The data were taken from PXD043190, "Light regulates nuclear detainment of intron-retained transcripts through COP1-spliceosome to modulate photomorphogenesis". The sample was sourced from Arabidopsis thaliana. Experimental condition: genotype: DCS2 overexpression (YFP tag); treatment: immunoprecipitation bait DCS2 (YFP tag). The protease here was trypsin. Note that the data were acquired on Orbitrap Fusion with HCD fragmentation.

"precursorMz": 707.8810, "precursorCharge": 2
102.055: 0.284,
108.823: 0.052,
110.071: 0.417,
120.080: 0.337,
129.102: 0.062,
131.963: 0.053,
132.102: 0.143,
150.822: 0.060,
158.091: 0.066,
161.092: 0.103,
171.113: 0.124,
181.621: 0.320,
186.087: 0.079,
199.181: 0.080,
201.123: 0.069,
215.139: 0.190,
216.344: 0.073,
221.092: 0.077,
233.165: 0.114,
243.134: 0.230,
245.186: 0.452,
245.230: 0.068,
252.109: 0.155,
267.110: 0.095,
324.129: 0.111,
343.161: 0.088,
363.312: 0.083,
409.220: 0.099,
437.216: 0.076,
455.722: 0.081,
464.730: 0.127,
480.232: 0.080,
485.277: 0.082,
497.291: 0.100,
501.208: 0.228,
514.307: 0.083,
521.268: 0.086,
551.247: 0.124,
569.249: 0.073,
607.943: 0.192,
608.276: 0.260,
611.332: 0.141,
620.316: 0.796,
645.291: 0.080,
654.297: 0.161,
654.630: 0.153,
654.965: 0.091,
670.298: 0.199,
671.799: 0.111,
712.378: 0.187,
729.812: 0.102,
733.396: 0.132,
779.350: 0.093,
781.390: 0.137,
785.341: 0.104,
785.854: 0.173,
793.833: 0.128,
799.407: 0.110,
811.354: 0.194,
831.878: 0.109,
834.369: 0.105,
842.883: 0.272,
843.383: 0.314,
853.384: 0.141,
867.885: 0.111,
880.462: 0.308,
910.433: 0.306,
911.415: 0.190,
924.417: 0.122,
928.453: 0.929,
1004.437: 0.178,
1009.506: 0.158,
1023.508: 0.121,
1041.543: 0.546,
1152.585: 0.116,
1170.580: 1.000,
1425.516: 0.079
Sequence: FIVHNTSELELL
Reliability: almost certain
Precursor mass error: -2.1 ppm; Intensity explained: 45%; From protein: Large ribosomal subunit protein eL32y (RPL32B, Q9FHG2); Taxon: Arabidopsis thaliana; Observed mass: 1413.747 Da; Termini: one end was not made by the enzyme; Residues the ladder does not order: F1-H4
Fragment ions: 102.06 (Imm-E); 110.07 (Imm-H); 120.08 (Imm-F); 132.10 (y1); 215.14 (int. EL-28); 233.17 (a2); 243.13 (int. EL); 245.19 (y2); 252.11 (int. HN); 455.72 (b8-18^2); 464.73 (b8^2); 497.29 (b4); 521.27 (b9^2); 611.33 (b5); 712.38 (b6); 781.39 (b7-18); 799.41 (b7); 910.43 (b8-18); 911.42 (b8-17); 928.45 (b8); 1041.54 (b9); 1170.58 (b10)